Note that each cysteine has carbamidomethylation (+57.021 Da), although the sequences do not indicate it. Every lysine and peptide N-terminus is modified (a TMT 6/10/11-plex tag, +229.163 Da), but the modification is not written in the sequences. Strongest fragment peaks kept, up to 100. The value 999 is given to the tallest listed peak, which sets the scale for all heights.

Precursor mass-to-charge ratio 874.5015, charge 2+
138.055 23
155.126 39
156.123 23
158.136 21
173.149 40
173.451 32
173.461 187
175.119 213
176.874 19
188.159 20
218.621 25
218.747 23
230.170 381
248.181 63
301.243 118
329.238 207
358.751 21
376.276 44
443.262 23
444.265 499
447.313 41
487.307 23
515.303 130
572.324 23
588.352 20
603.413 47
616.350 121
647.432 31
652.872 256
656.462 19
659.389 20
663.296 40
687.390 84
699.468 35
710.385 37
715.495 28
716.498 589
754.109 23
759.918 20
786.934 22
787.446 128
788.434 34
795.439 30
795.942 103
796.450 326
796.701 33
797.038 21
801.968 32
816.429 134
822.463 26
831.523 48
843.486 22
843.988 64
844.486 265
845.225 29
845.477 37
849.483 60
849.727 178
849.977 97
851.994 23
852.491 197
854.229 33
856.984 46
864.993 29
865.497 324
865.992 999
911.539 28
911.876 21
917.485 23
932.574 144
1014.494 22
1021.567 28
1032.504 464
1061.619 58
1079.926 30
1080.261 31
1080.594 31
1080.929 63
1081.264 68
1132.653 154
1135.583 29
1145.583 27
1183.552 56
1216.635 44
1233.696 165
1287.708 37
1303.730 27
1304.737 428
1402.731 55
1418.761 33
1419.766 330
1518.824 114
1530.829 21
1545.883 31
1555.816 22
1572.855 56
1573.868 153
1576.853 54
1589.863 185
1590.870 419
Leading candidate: VDATAETDLAKR (confident, 99%)
Mods: only the fixed ones; Formula: C69[13C]8H132N18[15N]2O25; Source protein: Protein disulfide-isomerase A4 (PDIA4, P13667); Position in protein: 235-246; Measured neutral mass: 1746.988 Da; Order not fixed by the main ion series: none
Matched peaks: p-NH3^2+ = 865.992, y4 = 716.498, b2 = 444.265, b8 = 1032.504, y10 = 1304.737, intact tag = 230.170, y11 = 1419.766, p-H2O^2+ = 865.497, y10^2+ = 652.872, y1 = 175.119, b1 = 329.238, y9 = 1233.696, y8 = 1132.653, y6 = 932.574, b6 = 816.429, b3 = 515.303, b11^2+ = 787.446, b4 = 616.350, a1 = 301.243, b5 = 687.390, y7 = 1061.619, y11-NH3 = 1402.731, y5 = 831.523, y3 = 603.413, b10 = 1216.635, y11^2+ = 710.385, y10-NH3 = 1287.708, y4-NH3 = 699.468, a6 = 788.434, b9 = 1145.583, a3 = 487.307, b7 = 917.485, b8-H2O = 1014.494, a5 = 659.389, a4 = 588.352

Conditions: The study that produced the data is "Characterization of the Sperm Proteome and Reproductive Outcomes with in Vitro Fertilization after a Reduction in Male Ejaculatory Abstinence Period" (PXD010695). Taxon: Homo sapiens. The sample: material: sperm from semen; clinical group: normal. The proteins had been digested by trypsin. The instrument was Orbitrap Fusion, and the fragmentation method was HCD.